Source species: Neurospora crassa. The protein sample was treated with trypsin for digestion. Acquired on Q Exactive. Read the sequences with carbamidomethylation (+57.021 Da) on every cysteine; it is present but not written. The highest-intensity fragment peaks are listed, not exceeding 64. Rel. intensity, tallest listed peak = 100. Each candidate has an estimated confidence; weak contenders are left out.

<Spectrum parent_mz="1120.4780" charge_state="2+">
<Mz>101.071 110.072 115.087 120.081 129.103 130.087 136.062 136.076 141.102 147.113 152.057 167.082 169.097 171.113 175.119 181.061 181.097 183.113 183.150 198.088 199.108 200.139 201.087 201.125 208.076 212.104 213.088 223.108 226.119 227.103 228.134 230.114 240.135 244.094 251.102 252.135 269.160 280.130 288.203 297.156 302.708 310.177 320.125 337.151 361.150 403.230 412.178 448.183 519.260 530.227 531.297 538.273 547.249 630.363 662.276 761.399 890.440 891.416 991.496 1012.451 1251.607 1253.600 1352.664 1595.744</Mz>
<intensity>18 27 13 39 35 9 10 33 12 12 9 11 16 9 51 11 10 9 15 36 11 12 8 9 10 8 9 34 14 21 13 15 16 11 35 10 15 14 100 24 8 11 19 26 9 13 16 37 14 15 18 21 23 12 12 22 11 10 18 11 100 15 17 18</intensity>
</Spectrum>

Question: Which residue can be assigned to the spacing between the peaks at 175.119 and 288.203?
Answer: A difference of 113.084 is observed; it matches leucine or isoleucine (L/I), residue mass 113.084.

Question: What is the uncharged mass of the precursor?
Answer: Evaluating 2 × (m/z − 1.00728) gives 2238.941 Da.

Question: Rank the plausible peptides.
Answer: SYS[+79.9663]QVDQTPYTEMVQDLR, very likely, 85%; or S[+79.9663]YSQVDQTPYTEMVQDLR, long shot, 10%
The peaks do not settle the modification site.

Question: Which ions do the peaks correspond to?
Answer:
ion	m/z
y10	1251.607
y2	288.203
y1	175.119
b4-H3PO4	448.183
b2	251.102
a2	223.108
imm Y	136.076
b5-H3PO4	547.249
y6	761.399
b3-H3PO4	320.125
y13	1595.744
y8	991.496
imm Q	101.071
y4	531.297
y11	1352.664
int QT	230.114
int QV	228.134
y3	403.230
int QV-CO	200.139
y5	630.363
b6-H3PO4	662.276
y7	890.440
int DQ	244.094
int TP	199.108
int TP-H2O	181.097
int TP-CO	171.113
int QT-H2O	212.104

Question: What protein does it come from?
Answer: Transcription factor vib-1 (vib-1, Q9C2N1), residues 96 to 113.

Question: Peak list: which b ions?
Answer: b2.

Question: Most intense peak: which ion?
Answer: mz=1251.607; ion=y10; description=the last 10 residues (PYTEMVQDLR), charge 1+